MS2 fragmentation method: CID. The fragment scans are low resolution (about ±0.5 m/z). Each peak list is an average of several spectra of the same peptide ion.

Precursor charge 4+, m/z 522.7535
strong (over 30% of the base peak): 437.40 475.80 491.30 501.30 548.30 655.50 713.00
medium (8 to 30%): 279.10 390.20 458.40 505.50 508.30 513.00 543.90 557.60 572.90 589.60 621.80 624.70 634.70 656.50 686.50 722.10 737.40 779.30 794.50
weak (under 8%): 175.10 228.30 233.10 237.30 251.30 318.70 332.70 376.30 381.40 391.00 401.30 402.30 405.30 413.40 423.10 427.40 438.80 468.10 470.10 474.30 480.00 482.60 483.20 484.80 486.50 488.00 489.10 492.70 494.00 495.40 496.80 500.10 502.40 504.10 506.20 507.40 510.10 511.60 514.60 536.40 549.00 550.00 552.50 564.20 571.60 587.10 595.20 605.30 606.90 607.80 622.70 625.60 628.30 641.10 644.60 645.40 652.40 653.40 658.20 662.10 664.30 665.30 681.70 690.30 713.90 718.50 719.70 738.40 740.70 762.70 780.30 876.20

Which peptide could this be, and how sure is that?
#1 KTDGVYDPVEYEKYPER (0.99)

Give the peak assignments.
390.20 b7^2+; 401.30 y3; 402.30 b4; 437.40 y10^3+; 438.80 b8^2+; 475.80 y11^3+; 501.30 b5; 502.40 b5 isotope; 543.90 b10-18^2+; 548.30 y8-18^2+; 606.90 y9^2+; 634.70 b11^2+; 655.50 y10^2+; 664.30 b6; 665.30 b6 isotope; 713.00 y11^2+; 779.30 b7; 780.30 b7 isotope; 794.50 y12^2+

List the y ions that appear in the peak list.
y3, y9, y10, y11 and y12.

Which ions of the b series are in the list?
b4, b5, b6, b7, b8 and b11.

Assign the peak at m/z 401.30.
The ion at m/z 401.30 is y3, corresponding to the last 3 residues (PER), charge 1+.

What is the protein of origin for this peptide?
Alpha-aminoadipic semialdehyde synthase, mitochondrial (Aass, A2VCW9), residues 274 to 290.